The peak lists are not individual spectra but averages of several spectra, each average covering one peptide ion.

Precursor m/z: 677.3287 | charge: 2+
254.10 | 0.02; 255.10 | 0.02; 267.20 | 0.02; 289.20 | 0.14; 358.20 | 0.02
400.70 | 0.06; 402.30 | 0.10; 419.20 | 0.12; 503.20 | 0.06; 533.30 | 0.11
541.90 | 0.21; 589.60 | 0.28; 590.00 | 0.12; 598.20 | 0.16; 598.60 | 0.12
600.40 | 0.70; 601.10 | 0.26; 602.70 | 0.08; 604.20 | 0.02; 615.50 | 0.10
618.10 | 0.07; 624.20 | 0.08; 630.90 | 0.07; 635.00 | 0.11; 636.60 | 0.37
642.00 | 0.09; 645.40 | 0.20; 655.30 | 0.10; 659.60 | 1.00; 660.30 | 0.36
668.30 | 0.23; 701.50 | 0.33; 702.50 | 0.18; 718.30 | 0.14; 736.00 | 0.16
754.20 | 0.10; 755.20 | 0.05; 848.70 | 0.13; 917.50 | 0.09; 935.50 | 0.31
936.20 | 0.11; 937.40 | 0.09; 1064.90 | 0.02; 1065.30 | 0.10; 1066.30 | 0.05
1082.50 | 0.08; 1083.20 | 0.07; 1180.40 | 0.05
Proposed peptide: ASLM(ox)SM(ox)TPTLNR, probability 0.99
PTMs: oxidation on M4 and oxidation on M6; Formula: C54H96N16O20S2; Calculated monoisotopic mass: 1352.6428 Da; Backbone bonds with an ion: 9 of 11; From protein: 4-alpha-glucanotransferase (malQ, P15977); Position in protein: 608-619; Organism: Escherichia coli; Order taken from the database: S5-M6, N11-R12
Annotated peaks:
ion	m/z
b3-H2O	254.10
y2	289.20
y3	402.30
b4	419.20
y4	503.20
y9(2+)	541.90
y10(2+)	598.60
y5	600.40
y11(2+)	642.00
p-H2O(2+)	668.30
y6	701.50
y6 13C	702.50
y8-H2O	917.50
y8	935.50
y9	1082.50

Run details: Organism: Escherichia coli. Fragmented by CID. Fragment tolerance: 0.5 m/z.